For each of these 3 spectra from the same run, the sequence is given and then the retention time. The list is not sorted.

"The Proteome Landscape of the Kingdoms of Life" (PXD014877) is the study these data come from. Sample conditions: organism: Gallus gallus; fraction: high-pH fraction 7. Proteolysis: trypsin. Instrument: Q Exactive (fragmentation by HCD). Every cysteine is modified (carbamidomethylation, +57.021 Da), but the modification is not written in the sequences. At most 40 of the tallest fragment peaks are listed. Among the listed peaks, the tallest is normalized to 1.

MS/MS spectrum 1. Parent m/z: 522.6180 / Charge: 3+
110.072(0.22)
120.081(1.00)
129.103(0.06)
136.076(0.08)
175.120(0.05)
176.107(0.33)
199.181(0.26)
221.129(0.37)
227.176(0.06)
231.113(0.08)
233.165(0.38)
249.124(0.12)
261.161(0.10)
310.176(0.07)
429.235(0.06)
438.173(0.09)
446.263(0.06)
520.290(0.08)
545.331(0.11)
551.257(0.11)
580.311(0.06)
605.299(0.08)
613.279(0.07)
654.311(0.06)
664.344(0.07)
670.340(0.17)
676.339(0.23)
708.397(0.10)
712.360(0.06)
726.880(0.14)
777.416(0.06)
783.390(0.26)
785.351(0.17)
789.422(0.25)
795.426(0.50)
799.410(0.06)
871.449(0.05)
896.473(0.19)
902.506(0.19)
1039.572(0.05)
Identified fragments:
y1	175.120
y5	605.299
y6	676.339
y7	789.422
y8	902.506
y9	1039.572
y9++	520.290
y12++	670.340
y13++	726.880
b2	227.176
b6	664.344
b7	777.416
a2	199.181
int. DNAH	438.173
immonium H	110.072
Possible identities: {"LLDNAHLIASNTQR": 0.99}
Elution time: 83.7 minutes

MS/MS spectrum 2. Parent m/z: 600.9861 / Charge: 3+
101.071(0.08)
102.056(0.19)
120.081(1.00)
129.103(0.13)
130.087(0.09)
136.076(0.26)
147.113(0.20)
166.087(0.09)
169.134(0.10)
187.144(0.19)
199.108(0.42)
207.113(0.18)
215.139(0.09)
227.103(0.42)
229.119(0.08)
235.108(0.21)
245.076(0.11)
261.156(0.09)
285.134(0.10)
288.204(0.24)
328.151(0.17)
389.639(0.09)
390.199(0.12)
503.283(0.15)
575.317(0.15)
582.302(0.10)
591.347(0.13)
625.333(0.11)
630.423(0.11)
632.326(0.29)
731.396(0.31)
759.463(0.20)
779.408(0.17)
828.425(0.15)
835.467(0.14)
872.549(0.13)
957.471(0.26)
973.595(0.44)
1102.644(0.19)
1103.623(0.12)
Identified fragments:
y1	147.113
y3	390.199
y4	503.283
y5	632.326
y6	731.396
b2	285.134
b7	828.425
b8	957.471
y1-H2O	129.103
y1-NH3	130.087
b5-H2O	582.302
immonium E	102.056
immonium F	120.081
Possible identities: {"HFITTLDELVELNEK": 0.99}
Elution time: 171.6 minutes

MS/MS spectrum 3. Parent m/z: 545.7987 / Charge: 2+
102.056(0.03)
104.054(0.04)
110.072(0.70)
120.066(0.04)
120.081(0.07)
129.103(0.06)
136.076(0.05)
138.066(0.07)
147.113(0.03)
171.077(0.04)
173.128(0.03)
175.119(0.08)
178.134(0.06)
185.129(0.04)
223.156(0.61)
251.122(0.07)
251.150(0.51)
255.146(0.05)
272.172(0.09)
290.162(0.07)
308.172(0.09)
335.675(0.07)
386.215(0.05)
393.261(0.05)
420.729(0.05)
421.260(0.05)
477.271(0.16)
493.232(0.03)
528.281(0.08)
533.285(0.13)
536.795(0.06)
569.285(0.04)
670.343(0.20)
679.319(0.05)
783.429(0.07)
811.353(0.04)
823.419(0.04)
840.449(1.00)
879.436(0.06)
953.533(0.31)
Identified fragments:
y1	175.119
y2	272.172
y3	386.215
y4	533.285
y5	670.343
y5++	335.675
y6	783.429
y7	840.449
y7++	420.729
y8	953.533
y8++	477.271
b2	251.150
b3	308.172
b4	421.260
y2-NH3	255.146
y7-NH3	823.419
b3-H2O	290.162
a2	223.156
a4	393.261
precursor-H2O++	536.795
immonium H	110.072
immonium F	120.081
Possible identities: {"HLGLHFNPR": 0.99}
Elution time: 81.5 minutes